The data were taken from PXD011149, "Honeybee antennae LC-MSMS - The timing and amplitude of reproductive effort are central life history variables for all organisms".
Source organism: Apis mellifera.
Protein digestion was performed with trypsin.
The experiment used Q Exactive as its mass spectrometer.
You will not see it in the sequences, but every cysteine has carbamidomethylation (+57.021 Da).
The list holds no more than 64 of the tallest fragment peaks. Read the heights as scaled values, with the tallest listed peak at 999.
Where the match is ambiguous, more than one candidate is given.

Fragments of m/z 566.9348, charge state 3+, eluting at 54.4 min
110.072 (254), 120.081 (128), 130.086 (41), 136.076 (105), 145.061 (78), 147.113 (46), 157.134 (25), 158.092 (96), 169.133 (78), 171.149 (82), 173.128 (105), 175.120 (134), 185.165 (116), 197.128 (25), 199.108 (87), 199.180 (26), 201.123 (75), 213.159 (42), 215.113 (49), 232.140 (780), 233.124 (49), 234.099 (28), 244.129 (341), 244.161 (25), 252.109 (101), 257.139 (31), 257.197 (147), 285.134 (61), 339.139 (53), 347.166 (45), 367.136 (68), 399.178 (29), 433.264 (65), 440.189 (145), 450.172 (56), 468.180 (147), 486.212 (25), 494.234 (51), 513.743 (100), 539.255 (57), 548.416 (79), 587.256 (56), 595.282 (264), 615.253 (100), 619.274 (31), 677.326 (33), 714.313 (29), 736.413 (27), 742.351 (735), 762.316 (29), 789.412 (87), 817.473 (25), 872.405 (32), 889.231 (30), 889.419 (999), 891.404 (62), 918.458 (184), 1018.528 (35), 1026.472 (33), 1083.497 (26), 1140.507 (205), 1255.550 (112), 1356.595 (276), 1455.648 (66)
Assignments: 889.419 y7, 232.140 y2, 742.351 y6, 244.129 b3, 1356.595 y12, 595.282 y5, 110.072 immonium H, 175.120 y1, 120.081 immonium F, 1255.550 y11, 173.128 int VT-28, 252.109 int GGH, 513.743 y8(2+), 158.092 y1-17, 145.061 b2, 201.123 int VT, 367.136 int DGGH, 1455.648 y13, 285.134 int HF, 494.234 y4, 215.113 y2-17, 347.166 y3, 1026.472 y8, 619.274 y11-18(2+), 257.139 int HF-28, 399.178 int GGHF, 1083.497 y9
Candidate sequences:
  SGVVTDGGHFFTFDGR [0.99]
PTMs: none; Mass error: +1.6 ppm; Share of listed intensity explained: 67%; Backbone bonds with an ion: 13 of 15; Measured neutral mass: 1697.783 Da; Order taken from the database: S1-G2, D6-G7